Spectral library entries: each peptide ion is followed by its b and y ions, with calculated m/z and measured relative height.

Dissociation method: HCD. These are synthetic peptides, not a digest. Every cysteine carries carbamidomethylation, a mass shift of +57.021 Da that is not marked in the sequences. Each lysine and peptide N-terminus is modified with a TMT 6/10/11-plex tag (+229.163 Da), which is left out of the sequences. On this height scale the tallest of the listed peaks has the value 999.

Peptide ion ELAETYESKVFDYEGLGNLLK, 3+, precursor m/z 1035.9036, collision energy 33
(359.213,300) [b1]
(376.276,549) [y1]
(472.297,200) [b2]
(489.360,200) [y2]
(543.334,150) [b3]
(602.444,100) [y3]
(672.377,200) [b4]
(716.487,100) [y4]
(755.414,350) [b9++]
(773.508,200) [y5]
(804.948,350) [b10++]
(878.482,200) [b11++]
(935.996,999) [b12++]
(936.488,849) [b6]
(943.614,300) [y7]
(977.574,50) [y13++]
(1017.527,150) [b13++]
(1021.090,100) [y14++]
(1065.530,100) [b7]
(1072.656,100) [y8]
(1082.049,250) [b14++]
(1110.559,100) [b15++]
(1167.101,100) [b16++]
(1195.612,50) [b17++]
(1217.667,50) [y17++]
(1235.720,300) [y9]
(1252.634,100) [b18++]
(1309.176,50) [b19++]
(1350.747,50) [y10]
(1365.718,50) [b20++]
(1374.249,50) [y20++]
(1497.815,50) [y11]

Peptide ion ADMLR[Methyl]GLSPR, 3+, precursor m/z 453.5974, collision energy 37
(175.119,310) [y1]
(272.172,130) [y2]
(301.207,80) [b1]
(350.217,30) [y6++]
(359.204,150) [y3]
(406.759,40) [y7++]
(415.741,70) [b5++]
(416.234,999) [b2]
(444.252,130) [b6++]
(472.288,769) [y4]
(500.794,140) [b7++]
(529.309,749) [y5]
(529.792,130) [y9++]
(544.310,430) [b8++]
(547.275,490) [b3]
(660.359,170) [b4]
(887.497,20) [b6]

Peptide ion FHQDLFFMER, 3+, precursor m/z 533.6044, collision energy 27
(175.119,50) [y1]
(257.652,50) [b2++]
(291.639,10) [y4++]
(304.162,20) [y2]
(321.682,160) [b3++]
(365.173,20) [y5++]
(377.239,40) [b1]
(379.195,999) [b4++]
(435.202,90) [y3]
(435.737,340) [b5++]
(509.271,110) [b6++]
(514.298,260) [b2]
(543.258,20) [y8++]
(582.270,320) [y4]
(582.806,30) [b7++]
(729.339,330) [y5]
(757.383,50) [b4]
(842.423,110) [y6]
(870.467,20) [b5]
(957.450,120) [y7]
(1085.508,10) [y8]

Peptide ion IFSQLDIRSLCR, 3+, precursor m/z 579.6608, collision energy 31
(175.119,40) [y1]
(343.254,40) [b1]
(402.729,999) [y6++]
(490.323,30) [b2]
(535.266,40) [y4]
(577.355,20) [b3]
(697.864,40) [y11++]
(701.916,10) [b10++]
(705.413,60) [b4]
(781.932,30) [b11++]
(818.497,20) [b5]
(933.524,420) [b6]

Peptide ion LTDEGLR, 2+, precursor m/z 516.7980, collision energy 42
(175.119,999) [y1]
(288.203,50) [y2]
(343.254,270) [b1]
(345.224,490) [y3]
(444.302,120) [b2]
(474.267,849) [y4]
(559.329,709) [b3]
(589.294,50) [y5]
(688.371,170) [b4]
(690.342,110) [y6]
(745.393,430) [b5]

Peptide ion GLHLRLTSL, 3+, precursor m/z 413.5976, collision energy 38
(110.071,999) [H immonium]
(132.102,430) [y1]
(219.134,150) [y2]
(269.171,280) [b3++]
(287.192,500) [b1]
(325.713,60) [b4++]
(400.276,999) [b2]
(403.764,649) [b5++]
(420.259,30) [y7++]
(460.306,90) [b6++]
(510.829,130) [b7++]
(537.335,350) [b3]
(554.345,90) [b8++]
(589.367,220) [y5]
(650.419,80) [b4]
(702.451,220) [y6]
(839.510,20) [y7]

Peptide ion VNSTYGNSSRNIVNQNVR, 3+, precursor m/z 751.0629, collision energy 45
(175.119,999) [y1]
(274.187,150) [y2]
(329.239,330) [b1]
(388.230,90) [y3]
(443.282,280) [b2]
(516.289,130) [y4]
(530.314,280) [b3]
(600.334,40) [y10++]
(630.332,310) [y5]
(631.361,519) [b4]
(643.850,40) [y11++]
(648.331,110) [b10++]
(700.871,20) [y12++]
(705.352,260) [b11++]
(729.400,390) [y6]
(761.894,110) [b12++]
(794.425,230) [b5]
(811.428,100) [b13++]
(842.484,170) [y7]
(851.446,220) [b6]
(868.450,130) [b14++]
(932.479,50) [b15++]
(956.527,270) [y8]
(965.489,130) [b7]
(989.501,20) [b16++]
(1052.521,60) [b8]
(1139.553,70) [b9]

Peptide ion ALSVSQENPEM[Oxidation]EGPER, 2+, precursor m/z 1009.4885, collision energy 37
(175.119,839) [y1]
(301.207,999) [b1]
(401.214,110) [y3]
(414.291,589) [b2]
(458.236,819) [y4]
(501.323,799) [b3]
(587.278,160) [y5]
(600.392,350) [b4]
(687.424,230) [b5]
(734.314,50) [y6]
(815.482,170) [b6]
(944.525,240) [b7]
(960.409,40) [y8]
(1058.568,320) [b8]
(1074.452,40) [y9]
(1284.663,60) [b10]

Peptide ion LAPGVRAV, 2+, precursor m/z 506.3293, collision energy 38
(118.086,110) [y1]
(189.123,200) [y2]
(299.687,30) [y6++]
(343.254,709) [b1]
(345.224,50) [y3]
(412.271,749) [b6++]
(414.291,999) [b2]
(444.293,20) [y4]
(447.790,110) [b7++]
(501.314,50) [y5]
(511.344,20) [b3]
(568.366,709) [b4]
(598.367,569) [y6]
(667.434,280) [b5]
(669.404,509) [y7]

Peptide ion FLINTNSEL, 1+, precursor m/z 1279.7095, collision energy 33
(377.239,649) [b1]
(490.323,999) [b2]
(603.407,629) [b3]
(717.450,380) [b4]
(818.497,150) [b5]
(932.540,120) [b6]
(1019.572,80) [b7]
(1148.615,100) [b8]